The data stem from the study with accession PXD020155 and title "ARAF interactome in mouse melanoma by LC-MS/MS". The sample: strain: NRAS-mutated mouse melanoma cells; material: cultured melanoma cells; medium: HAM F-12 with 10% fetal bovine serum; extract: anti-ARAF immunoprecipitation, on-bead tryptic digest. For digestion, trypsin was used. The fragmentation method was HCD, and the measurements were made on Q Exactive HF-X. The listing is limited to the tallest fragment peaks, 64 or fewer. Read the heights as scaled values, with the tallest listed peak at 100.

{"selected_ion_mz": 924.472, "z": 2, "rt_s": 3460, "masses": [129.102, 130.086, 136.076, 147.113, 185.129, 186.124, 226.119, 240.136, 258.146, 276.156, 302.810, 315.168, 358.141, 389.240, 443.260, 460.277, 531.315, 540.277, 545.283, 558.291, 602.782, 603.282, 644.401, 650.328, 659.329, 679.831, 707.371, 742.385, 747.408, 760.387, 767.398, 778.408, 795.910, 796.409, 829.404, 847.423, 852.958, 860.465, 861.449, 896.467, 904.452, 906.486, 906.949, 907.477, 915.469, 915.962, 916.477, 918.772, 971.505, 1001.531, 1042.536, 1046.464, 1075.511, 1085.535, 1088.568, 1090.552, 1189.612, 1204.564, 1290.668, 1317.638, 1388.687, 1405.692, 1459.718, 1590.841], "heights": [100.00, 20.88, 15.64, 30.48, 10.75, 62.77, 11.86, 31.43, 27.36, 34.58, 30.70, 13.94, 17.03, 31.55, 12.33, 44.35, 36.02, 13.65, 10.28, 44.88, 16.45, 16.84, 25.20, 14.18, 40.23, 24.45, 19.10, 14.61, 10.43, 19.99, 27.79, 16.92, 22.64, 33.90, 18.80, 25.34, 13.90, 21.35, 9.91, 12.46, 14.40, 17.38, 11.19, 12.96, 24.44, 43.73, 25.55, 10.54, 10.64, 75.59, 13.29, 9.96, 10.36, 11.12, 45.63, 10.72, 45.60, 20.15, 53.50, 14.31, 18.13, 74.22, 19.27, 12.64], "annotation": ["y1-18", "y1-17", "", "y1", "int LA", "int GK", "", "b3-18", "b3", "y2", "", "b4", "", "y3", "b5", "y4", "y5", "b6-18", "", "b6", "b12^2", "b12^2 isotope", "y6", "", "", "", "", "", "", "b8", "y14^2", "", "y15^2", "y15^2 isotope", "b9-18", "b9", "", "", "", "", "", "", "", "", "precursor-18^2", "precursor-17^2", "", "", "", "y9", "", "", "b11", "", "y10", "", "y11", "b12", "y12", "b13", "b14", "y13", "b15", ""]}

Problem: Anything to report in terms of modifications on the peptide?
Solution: No, none to report.

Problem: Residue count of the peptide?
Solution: 18 residues long.

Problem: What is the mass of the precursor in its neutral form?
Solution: Result 1846.929 Da; calc: (m/z − 1.00728) × 2.

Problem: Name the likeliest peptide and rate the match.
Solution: {"GSLGKDTTSPMELAALEK": "near certain, 99%"}

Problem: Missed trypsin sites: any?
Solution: The peptide has 1, after K5.